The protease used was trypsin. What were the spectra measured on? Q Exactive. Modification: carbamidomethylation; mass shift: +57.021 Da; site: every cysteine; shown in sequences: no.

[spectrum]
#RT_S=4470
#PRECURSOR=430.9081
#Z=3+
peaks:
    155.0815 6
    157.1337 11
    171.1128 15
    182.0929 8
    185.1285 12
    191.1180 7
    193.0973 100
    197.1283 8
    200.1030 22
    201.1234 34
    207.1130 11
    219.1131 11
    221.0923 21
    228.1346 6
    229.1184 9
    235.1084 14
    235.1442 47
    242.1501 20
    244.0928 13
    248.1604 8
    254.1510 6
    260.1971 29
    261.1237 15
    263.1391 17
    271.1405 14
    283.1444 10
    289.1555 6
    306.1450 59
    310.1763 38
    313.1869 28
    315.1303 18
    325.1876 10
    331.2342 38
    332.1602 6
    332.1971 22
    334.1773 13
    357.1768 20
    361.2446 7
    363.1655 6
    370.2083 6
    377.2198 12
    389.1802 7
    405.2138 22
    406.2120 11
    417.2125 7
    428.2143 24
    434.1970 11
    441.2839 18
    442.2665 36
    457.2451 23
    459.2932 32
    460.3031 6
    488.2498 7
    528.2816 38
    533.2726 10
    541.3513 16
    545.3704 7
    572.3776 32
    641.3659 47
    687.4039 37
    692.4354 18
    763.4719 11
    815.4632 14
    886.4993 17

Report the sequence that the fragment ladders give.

The 3+ precursor at m/z 430.9081 corresponds to a neutral mass of 1289.702 Da.

y series, reading in from the C-terminus, initial value water plus a proton (19.018):
y2 260.1971: +241.1793 = possibly K + L/I (order not shown)
y3 331.2342: +71.0371 = A
y4 459.2932: +128.0590 = Q
y5 572.3776: +113.0844 = L/I
y6 687.4039: +115.0263 = D
y(n) 815.4632: +128.0593 = possibly Q, or A + G (order not shown)
y(n) 886.4993: +71.0361 = A
From the end of the y ladder to the whole peptide (MH+): 404.21 = a gap (residues unknown)

From a start of one proton (1.007), the b ions read from the N-terminal end:
b(n) 306.1450: +305.1377 = a gap (residues unknown)
b(n) 405.2138: +99.0688 = V
b(n) 533.2726: +128.0588 = possibly Q, or A + G (order not shown)

Given the precursor mass, the b ion at 533.2726 and the y ion at 815.4632 break bonds that are 57.02 apart: G
Given the precursor mass, the b ion at 533.2726 and the y ion at 687.4039 break bonds that are 71.04 apart: A

Together the steps give <305.1377>VAGADLQA<241.1793>, with each open stretch written as its mass. Mass does not tell L from I, so L stands for either.

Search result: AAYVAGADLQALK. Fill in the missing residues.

305.1377: AAY, 305.138 by calculation
241.1793: LK, 241.179 by calculation
Total: 1289.698 Da calculated, 1289.702 Da from the precursor.

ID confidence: 99%
Peak annotations:
* 200.1030 = int AGA
* 228.1346 = int VAG
* 244.0928 = int GAD
* 260.1971 = y2+
* 306.1450 = b3+
* 313.1869 = int LQA
* 315.1303 = int AGAD
* 331.2342 = y3+
* 334.1773 = int AYV
* 357.1768 = int DLQ
* 377.2198 = a4+
* 405.2138 = b4+
* 428.2143 = int ADLQ
* 441.2839 = y4-H2O+
* 442.2665 = y4-NH3+
* 459.2932 = y4+
* 533.2726 = b6+
* 572.3776 = y5+
* 687.4039 = y6+
* 815.4632 = y8+
* 886.4993 = y9+